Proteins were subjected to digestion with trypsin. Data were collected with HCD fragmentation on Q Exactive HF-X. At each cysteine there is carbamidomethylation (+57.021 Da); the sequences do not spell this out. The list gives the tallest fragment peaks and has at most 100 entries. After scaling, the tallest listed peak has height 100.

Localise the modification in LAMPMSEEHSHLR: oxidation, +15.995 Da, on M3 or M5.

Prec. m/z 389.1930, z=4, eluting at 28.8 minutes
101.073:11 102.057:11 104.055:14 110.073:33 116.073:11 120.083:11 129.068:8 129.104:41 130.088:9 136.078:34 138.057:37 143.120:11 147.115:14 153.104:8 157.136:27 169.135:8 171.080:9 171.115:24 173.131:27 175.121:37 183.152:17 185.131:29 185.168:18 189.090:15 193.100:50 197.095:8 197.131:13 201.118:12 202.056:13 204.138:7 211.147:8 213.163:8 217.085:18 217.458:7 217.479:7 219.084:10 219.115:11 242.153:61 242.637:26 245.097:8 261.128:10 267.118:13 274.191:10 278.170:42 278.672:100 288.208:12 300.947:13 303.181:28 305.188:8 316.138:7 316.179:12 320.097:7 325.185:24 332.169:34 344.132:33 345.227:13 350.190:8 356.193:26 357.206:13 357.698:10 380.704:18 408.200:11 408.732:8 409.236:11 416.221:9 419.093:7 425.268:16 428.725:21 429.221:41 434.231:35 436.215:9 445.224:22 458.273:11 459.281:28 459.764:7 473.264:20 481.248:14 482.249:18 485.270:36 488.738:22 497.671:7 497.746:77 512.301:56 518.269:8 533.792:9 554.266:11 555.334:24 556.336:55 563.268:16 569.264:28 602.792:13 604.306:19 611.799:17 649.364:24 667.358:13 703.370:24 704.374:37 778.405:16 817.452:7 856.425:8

The modification is located at M3, i.e. LAM[Oxidation]PMSEEHSHLR. ion(s): b3 at 332.169, b4 at 429.221 and y10^2 at 611.799 | fits: M3 | does not fit: M5.

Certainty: 0.98
Peak labels: 102.057: immonium E, 104.055: immonium M, 110.073: immonium H, 157.136: a2, 175.121: y1, 185.131: b2, 288.208: y2, 316.138: int. AM[Oxidation]P, 316.179: y5-H2O^2, 325.185: y5^2, 332.169: b3, 380.704: y6-H2O^2, 408.200: y10^3, 425.268: y3, 429.221: b4, 445.224: y7-H2O^2, 488.738: y8-H2O^2, 497.746: y8^2, 512.301: y4, 554.266: y9-H2O^2, 563.268: y9^2, 602.792: y10-H2O^2, 611.799: y10^2, 649.364: y5, 778.405: y6